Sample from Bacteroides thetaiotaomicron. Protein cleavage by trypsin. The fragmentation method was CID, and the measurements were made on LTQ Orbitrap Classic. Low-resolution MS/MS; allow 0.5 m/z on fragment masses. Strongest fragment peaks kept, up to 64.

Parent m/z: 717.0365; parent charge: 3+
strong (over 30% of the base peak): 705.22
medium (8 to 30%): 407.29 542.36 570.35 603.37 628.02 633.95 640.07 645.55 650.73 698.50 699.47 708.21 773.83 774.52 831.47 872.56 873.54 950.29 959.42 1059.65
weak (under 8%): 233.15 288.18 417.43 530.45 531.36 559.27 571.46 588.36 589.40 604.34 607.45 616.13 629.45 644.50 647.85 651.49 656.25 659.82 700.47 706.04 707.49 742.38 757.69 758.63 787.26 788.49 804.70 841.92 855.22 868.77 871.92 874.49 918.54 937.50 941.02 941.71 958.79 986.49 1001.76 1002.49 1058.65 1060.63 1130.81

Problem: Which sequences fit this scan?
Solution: MTPIVSIIMGSTSDLPVMEK (near certain)

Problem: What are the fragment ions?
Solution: y6-H2O (698.50); y5 (603.37); y18²⁺ (959.42); b15²⁺ (773.83); y18-H2O²⁺ (950.29); y3 (407.29); y7 (831.47); b5 (542.36); y8 (918.54); y5+i (604.34); b18²⁺ (937.50); b6 (629.45); y15²⁺ (804.70); b7 (742.38); y12²⁺ (647.85); b2 (233.15)

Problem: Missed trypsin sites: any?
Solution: Zero missed sites.

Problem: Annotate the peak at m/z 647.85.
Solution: m/z 647.85 is due to y12²⁺, that is, the last 12 residues (MGSTSDLPVMEK), charge 2+.